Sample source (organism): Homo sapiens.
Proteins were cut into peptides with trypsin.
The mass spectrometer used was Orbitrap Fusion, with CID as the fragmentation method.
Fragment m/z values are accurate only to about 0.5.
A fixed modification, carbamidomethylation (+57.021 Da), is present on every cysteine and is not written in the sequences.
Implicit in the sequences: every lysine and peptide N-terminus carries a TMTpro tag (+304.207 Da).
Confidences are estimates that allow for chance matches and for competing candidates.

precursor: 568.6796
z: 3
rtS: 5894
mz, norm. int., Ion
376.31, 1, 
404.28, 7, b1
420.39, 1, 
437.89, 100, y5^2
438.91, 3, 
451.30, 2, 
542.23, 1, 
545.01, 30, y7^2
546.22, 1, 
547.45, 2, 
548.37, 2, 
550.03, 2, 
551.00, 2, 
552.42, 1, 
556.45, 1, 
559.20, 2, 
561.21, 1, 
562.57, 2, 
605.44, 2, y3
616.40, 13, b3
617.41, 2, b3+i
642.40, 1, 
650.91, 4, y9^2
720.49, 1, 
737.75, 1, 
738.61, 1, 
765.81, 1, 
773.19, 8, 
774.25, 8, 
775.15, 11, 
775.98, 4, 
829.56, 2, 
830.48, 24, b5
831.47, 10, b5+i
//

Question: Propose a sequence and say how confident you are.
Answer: VPDVDIRGPK
ID confidence: 0.99
Close rivals: none close

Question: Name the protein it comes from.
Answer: Neuroblast differentiation-associated protein AHNAK (AHNAK, Q09666), residues 1098 to 1107.

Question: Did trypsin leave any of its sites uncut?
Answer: Yes, 1: after R7.

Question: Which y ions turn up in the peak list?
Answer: y3, y5, y7 and y9.

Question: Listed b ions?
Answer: b1, b3 and b5.